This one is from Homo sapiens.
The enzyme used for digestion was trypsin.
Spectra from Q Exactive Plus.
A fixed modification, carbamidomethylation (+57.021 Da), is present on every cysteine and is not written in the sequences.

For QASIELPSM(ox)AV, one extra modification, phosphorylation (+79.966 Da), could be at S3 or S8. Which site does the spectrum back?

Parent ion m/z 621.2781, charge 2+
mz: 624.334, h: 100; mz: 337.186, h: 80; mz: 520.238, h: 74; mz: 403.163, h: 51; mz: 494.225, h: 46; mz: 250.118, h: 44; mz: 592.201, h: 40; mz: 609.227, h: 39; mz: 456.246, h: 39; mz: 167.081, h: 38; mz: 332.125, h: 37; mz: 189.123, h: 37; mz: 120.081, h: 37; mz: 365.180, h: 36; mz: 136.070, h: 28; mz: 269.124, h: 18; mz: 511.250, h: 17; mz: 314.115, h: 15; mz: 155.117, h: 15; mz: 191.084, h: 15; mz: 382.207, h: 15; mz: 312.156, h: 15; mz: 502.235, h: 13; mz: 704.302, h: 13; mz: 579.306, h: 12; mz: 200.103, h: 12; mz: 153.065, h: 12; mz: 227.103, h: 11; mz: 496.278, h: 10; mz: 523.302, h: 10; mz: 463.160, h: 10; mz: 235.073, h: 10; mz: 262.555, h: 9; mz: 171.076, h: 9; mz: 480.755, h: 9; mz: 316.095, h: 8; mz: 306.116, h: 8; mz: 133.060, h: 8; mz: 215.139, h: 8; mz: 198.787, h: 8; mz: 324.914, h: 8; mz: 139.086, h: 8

Site: S3. Peptide: QAS(ph)IELPSM(ox)AV. Fits S3, not S8: y5 at 520.238 and b5 at 609.227.

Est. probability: 0.99
Peak annotations: y2 189.123; y5 520.238; b2 200.103; b5 609.227; y5-64 456.246; y5-18 502.235; b3-98 269.124; b4-98 382.207; b4-17 463.160; b5-98 511.250; b5-17 592.201; b6-98 624.334; b6-18 704.302; internal-PSM(ox)-18 314.115; internal-PSM(ox) 332.125; internal-PSM(ox)A 403.163